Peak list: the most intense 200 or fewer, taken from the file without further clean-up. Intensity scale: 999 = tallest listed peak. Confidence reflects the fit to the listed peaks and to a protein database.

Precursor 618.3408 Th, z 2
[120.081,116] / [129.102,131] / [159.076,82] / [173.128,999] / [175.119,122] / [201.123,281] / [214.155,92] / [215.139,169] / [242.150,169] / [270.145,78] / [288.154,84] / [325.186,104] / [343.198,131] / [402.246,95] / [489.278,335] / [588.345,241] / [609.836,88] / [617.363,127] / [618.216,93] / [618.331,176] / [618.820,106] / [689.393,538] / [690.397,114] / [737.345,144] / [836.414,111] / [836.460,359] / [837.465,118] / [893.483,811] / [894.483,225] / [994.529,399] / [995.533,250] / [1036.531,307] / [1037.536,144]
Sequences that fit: {"AGLTGFTVSNLR": "99%"}
Modifications: none | Elemental formula: C54H90N16O17 | Error: +0.0 ppm | Intensity explained: 81% | Bond coverage: 8 of 11 | Observed mass: 1234.667 Da | Residues whose order the peaks leave open: A1-L3, N10-L11
Assigned peaks: 175.12 (y1); 402.25 (y3); 489.28 (y4); 588.35 (y5); 689.39 (y6); 836.46 (y7); 893.48 (y8); 994.53 (y9); 242.15 (b3); 343.20 (b4); 325.19 (b4-H2O); 214.16 (a3); 159.08 (TG internal); 173.13 (TV-CO internal); 201.12 (TV internal); 215.14 (LT internal); 270.15 (TVS-H2O internal); 288.15 (TVS internal); 120.08 (imm(F)); 690.40 (y6 isotope); 837.47 (y7 isotope); 894.48 (y8 isotope); 995.53 (y9 isotope)

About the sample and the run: Metaproteomic analysis of biological traces recovered from historical garments to identify proteins from humans, microbes and other organisms. Thirteen textile samples were analysed. The sample: material: biological traces on historical clothing; extract: SDS-PAGE single band, trypsin digest. Proteins were proteolysed with trypsin. Measured on Orbitrap Astral.